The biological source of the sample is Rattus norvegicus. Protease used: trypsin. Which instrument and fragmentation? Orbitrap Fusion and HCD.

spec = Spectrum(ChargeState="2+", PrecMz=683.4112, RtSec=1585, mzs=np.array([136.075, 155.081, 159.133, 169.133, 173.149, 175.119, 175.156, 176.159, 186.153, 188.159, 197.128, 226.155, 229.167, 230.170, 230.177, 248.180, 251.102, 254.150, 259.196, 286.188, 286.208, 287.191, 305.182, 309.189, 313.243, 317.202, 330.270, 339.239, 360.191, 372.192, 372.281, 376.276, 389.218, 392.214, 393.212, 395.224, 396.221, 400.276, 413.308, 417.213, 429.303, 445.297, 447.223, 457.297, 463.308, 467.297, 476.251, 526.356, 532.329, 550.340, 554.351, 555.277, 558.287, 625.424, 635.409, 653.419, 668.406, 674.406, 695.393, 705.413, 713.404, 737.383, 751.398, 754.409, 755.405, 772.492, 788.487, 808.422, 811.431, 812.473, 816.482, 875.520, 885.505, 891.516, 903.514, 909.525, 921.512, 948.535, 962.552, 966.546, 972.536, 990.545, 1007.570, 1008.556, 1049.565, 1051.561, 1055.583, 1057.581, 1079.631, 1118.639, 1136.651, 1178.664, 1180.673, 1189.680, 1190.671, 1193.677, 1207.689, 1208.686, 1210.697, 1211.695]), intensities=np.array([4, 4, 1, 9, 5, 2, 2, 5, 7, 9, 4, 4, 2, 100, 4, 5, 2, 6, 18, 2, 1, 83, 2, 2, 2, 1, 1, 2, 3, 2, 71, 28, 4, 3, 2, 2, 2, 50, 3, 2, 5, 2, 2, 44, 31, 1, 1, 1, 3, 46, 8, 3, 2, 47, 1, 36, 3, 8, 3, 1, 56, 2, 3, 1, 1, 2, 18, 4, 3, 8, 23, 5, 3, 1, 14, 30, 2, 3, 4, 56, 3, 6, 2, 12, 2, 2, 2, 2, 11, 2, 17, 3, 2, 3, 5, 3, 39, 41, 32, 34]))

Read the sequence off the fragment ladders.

Taking the precursor at m/z 683.4112 with its charge of 2+, we get a neutral mass of 1364.808 Da.

y series (read from the C-terminus; start 19.018, water plus a proton):
y1 376.276: +357.258 = K(+229.16)
y2 463.308: +87.032 = S
y3 550.340: +87.032 = S
y4 713.404: +163.064 = Y
y5 812.473: +99.069 = V
y6 909.525: +97.052 = P
y7 966.546: +57.021 = G
y8 1079.631: +113.085 = L/I
What is left from the last y ion to MH+: 286.18 = G with the terminal +229.16

The b series is read from the N-terminus and starts from a proton (1.007):
b1 287.191: +286.184 = G with the terminal +229.16
b2 400.276: +113.085 = L/I
b3 457.297: +57.021 = G
b4 554.351: +97.054 = P
b5 653.419: +99.068 = V
b6 816.482: +163.063 = Y
b7 903.514: +87.032 = S
b8 990.545: +87.031 = S
From the last b ion up to MH+ less water: 357.26 = K(+229.16)

The matching sequence is [+229.1629]-GIGPVYSSK[+229.1629], which has a calculated mass of 1364.807 Da. Telling L from I takes more than these masses.

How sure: secure
Ions assigned: 136.075 (immonium Y) | 155.081 (int(GP)) | 169.133 (int(PV-CO)) | 197.128 (int(PV)) | 230.170 (whole tag) | 251.102 (int(YS)) | 254.150 (int(GPV)) | 259.196 (a1) | 287.191 (b1) | 360.191 (int(PVY)) | 372.281 (a2) | 376.276 (y1) | 400.276 (b2) | 417.213 (int(GPVY)) | 429.303 (a3) | 445.297 (y2-H2O) | 447.223 (int(PVYS)) | 457.297 (b3) | 463.308 (y2) | 526.356 (a4) | 532.329 (y3-H2O) | 550.340 (y3) | 554.351 (b4) | 625.424 (a5) | 635.409 (b5-H2O) | 653.419 (b5) | 674.406 (precursor-H2O 2+) | 695.393 (y4-H2O) | 713.404 (y4) | 788.487 (a6) | 812.473 (y5) | 816.482 (b6) | 875.520 (a7) | 885.505 (b7-H2O) | 891.516 (y6-H2O) | 903.514 (b7) | 909.525 (y6) | 948.535 (y7-H2O) | 962.552 (a8) | 966.546 (y7) | 972.536 (b8-H2O) | 990.545 (b8) | 1079.631 (y8)